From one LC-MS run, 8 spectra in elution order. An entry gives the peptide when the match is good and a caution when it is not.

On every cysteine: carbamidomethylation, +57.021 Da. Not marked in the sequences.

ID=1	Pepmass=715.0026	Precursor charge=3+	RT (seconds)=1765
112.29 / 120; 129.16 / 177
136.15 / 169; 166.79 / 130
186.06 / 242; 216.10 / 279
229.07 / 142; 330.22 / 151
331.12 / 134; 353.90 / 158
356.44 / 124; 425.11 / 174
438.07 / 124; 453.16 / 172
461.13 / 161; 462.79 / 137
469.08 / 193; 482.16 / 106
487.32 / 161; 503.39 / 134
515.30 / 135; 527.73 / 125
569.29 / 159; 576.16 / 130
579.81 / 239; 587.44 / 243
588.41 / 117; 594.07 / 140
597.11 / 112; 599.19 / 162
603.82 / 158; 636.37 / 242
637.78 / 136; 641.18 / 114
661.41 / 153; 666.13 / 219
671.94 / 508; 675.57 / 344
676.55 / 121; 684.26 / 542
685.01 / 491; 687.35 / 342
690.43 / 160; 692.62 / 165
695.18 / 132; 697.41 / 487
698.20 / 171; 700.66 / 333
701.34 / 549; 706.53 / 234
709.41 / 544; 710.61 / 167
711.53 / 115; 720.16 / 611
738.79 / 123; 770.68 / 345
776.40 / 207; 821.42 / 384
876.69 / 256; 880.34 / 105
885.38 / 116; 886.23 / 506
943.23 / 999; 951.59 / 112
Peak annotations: 487.32 = y8^2+, 503.39 = b4, 587.44 = y10^2+, 671.94 = y18^3+, 684.26 = y12^2+ or b13^2+, 687.35 = b6-H2O, 690.43 = y5, 709.41 = precursor-H2O^3+, 720.16 = y13^2+, 770.68 = y14^2+, 776.40 = b7, 885.38 = y16^2+, 943.23 = y17^2+
Proposed sequence: (carb)-SKDETTAPPEAPVSEDDRR, tentative, 45%; else SK(carb)DETTAPPEAPVSEDDRR, doubtful, 30%

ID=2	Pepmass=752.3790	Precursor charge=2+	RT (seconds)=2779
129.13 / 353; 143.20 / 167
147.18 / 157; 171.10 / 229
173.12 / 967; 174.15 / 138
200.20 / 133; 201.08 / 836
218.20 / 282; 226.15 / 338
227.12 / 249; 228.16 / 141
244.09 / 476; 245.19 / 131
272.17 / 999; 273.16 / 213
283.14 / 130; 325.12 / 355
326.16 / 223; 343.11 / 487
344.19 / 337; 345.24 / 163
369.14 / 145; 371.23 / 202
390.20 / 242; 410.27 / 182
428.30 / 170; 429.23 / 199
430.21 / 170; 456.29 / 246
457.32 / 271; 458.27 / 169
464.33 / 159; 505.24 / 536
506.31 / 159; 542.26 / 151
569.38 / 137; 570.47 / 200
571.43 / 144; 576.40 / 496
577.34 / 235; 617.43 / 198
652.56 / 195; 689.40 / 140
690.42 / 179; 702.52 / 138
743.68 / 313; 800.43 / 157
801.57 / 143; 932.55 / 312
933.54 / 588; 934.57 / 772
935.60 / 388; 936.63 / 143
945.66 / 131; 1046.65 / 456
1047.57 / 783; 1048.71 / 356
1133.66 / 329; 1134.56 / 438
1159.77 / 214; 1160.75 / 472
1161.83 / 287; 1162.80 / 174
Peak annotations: 129.13 = y1-H2O, 147.18 = y1, 173.12 = a2, 200.20 = y2-H2O, 201.08 = b2, 218.20 = y2, 244.09 = a3, 272.17 = b3, 371.23 = b4, 390.20 = y4, 410.27 = b5-H2O, 428.30 = b5, 505.24 = y5, 506.31 = y5 iso1, 576.40 = y6, 577.34 = y6 iso1, 652.56 = y13^2+, 689.40 = y7, 743.68 = precursor-H2O^2+, 800.43 = y8-NH3, 1133.66 = y11
Proposed sequence: TVAVGMQQIAN(deam)GDAK, confident, 98%

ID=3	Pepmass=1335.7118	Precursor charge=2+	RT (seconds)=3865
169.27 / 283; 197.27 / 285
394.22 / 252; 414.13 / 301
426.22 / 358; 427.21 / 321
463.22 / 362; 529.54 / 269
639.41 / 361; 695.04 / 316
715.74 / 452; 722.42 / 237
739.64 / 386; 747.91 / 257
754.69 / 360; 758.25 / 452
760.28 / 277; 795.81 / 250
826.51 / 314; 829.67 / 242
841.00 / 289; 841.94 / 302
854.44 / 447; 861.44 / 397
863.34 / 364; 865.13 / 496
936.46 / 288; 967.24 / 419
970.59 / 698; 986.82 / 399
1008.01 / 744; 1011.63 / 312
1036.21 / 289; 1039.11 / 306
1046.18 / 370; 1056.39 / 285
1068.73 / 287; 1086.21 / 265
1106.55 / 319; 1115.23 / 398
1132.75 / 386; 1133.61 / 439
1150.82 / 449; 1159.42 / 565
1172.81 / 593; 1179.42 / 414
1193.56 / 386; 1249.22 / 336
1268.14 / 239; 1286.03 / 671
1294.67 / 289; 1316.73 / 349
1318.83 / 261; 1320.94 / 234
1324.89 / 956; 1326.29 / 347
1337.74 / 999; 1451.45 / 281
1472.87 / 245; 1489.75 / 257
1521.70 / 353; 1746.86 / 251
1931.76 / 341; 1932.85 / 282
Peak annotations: 529.54 = y5, 715.74 = y7, 760.28 = y15^2+, 795.81 = b8, 1132.75 = b11-H2O, 1150.82 = b11, 1179.42 = y11, 1286.03 = y25^2+, 1318.83 = b13-H2O, 1326.29 = precursor-H2O^2+, 1472.87 = b15-H2O
Proposed sequence: VGEPVKKGEIIADGPSTEFGELALGR at M+1, doubtful, 30%

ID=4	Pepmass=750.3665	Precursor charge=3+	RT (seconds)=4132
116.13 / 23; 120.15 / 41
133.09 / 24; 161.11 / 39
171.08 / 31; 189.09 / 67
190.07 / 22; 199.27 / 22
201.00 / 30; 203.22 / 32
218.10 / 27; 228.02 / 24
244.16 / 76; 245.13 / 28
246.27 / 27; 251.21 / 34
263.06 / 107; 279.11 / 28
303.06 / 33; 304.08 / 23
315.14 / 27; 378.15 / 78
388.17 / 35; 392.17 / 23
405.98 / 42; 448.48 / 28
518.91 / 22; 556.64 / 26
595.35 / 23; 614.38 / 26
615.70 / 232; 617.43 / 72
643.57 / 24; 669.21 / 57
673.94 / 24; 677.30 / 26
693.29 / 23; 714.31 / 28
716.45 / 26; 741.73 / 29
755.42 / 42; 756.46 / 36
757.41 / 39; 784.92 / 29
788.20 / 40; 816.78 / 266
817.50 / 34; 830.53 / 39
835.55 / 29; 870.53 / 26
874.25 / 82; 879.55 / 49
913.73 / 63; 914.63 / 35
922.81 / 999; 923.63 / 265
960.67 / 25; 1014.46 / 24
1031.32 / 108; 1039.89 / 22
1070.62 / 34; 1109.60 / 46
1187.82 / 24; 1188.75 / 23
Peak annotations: 120.15 = F immonium, 161.11 = a2, 171.08 = b2-H2O, 189.09 = b2, 218.10 = a3, 388.17 = b4-H2O, 614.38 = y6, 615.70 = y17^3+, 816.78 = y15^2+, 830.53 = y8, 874.25 = y16^2+, 922.81 = y17^2+, 1031.32 = y19^2+, 1187.82 = y11
Proposed sequence: STGCPN(deam)GCARPFISEIGLVGR, tentative, 40%

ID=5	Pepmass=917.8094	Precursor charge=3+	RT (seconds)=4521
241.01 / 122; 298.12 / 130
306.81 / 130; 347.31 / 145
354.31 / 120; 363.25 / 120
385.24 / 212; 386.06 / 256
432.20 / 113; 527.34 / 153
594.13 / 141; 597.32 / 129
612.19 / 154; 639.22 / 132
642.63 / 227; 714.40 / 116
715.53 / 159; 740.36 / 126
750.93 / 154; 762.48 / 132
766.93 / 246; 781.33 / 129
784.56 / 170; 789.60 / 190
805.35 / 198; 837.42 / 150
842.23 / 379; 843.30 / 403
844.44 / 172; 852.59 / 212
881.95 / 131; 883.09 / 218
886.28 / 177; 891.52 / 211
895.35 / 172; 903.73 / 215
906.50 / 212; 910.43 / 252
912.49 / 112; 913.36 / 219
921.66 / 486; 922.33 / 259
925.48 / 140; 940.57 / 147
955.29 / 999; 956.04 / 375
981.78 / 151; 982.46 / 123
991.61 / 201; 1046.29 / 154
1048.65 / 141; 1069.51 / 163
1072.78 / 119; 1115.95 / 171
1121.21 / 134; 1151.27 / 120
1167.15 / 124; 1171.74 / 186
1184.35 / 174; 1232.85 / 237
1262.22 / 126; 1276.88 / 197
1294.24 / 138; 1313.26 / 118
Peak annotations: none
Proposed sequence: none found

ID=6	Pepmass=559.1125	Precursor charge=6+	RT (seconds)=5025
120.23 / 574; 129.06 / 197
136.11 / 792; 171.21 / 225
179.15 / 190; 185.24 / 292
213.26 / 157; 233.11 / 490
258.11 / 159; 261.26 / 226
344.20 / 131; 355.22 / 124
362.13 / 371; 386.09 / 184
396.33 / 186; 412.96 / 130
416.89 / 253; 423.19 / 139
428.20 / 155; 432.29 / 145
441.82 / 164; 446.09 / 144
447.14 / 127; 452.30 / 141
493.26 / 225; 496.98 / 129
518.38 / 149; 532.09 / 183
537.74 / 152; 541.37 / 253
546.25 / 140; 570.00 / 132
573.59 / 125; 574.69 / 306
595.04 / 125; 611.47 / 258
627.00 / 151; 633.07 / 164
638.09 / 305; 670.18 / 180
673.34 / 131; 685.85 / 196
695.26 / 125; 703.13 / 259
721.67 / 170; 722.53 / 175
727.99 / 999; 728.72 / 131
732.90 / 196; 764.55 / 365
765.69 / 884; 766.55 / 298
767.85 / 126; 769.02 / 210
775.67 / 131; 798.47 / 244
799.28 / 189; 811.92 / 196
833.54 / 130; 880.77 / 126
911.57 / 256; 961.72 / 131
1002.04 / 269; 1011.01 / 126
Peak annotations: 120.23 = F immonium, 136.11 = Y immonium, 233.11 = a2, 261.26 = b2, 344.20 = b3-H2O, 362.13 = b3, 416.89 = y6^2+, 493.26 = b4, 638.09 = y10^2+, 695.26 = y5, 727.99 = y18^3+, 765.69 = y19^3+
Proposed sequence: FITMYSNVVLGVEHHAFEEALEHYKEQK at M+1, fairly confident, 90%

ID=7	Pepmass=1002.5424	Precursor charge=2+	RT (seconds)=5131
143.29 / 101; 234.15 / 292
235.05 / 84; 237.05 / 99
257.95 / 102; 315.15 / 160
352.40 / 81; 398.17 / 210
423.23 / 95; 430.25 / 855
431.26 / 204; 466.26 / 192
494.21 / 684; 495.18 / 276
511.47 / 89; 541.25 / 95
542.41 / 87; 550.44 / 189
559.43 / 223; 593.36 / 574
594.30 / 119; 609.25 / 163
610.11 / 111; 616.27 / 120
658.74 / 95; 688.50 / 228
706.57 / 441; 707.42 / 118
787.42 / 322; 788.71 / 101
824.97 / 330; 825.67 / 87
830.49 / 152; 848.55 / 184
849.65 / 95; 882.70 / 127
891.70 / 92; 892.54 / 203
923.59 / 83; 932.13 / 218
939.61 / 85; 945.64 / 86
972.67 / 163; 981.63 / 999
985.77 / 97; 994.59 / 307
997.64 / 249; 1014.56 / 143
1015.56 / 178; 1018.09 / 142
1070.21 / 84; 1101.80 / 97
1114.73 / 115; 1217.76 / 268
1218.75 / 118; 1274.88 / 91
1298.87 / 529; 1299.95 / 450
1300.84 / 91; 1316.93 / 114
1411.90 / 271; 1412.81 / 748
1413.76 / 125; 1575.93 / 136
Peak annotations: 143.29 = b1, 234.15 = y2, 430.25 = y4, 431.26 = y4 iso1, 466.26 = a4, 494.21 = b4, 495.18 = b4 iso1, 559.43 = y5, 593.36 = b5, 594.30 = b5 iso1, 688.50 = y6 or b6-H2O, 706.57 = b6, 707.42 = b6 iso1, 787.42 = y7, 891.70 = b8, 972.67 = b9-H2O, 997.64 = y9-NH3, 1014.56 = y9, 1101.80 = b10-NH3, 1217.76 = b11, 1218.75 = b11 iso1, 1298.87 = y12, 1299.95 = y12 iso1, 1316.93 = b12, 1411.90 = y13
Proposed sequence: (carb)-VVDHVLGQVQVVEEPVSK, fairly confident, 85%

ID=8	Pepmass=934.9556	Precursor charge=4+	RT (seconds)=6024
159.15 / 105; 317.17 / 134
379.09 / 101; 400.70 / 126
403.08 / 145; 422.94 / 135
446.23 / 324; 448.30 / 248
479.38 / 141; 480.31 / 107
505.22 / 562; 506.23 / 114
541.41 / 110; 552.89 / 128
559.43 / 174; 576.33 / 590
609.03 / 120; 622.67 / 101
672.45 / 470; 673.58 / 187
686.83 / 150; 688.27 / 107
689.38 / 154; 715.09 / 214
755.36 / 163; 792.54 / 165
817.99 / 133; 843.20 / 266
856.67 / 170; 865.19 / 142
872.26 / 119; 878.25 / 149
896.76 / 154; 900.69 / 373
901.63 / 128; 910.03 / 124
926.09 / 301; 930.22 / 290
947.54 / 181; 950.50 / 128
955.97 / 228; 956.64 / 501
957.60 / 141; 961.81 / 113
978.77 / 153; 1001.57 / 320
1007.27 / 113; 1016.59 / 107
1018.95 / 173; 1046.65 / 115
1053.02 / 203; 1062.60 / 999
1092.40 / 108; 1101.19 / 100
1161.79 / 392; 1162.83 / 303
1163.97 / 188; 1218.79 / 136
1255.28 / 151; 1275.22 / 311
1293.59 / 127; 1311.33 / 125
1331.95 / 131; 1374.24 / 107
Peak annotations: 159.15 = W immonium, 317.17 = y3, 446.23 = y4, 559.43 = y5, 672.45 = y6, 673.58 = y6 iso1, 865.19 = y15^2+, 900.69 = y8, 901.63 = y8 iso1, 947.54 = b17-H2O^2+, 956.64 = b17^2+, 1001.57 = y9, 1062.60 = b19^2+
Proposed sequence: VREIVN(deam)ESADFATHDPEPDPSELWTDILLEARA, tentative, 60%

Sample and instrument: Taxonomy: Methylorubrum extorquens PA1. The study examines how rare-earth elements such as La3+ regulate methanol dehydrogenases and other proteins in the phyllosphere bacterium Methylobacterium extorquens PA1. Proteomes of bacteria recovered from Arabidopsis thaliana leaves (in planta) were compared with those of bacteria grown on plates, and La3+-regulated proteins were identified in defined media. The sample: strain: PA1; material: bacterial cells. The proteins had been digested by trypsin. Spectra from Orbitrap Fusion, fragmentation method HCD. Expect fragment mass errors of up to 0.5 m/z.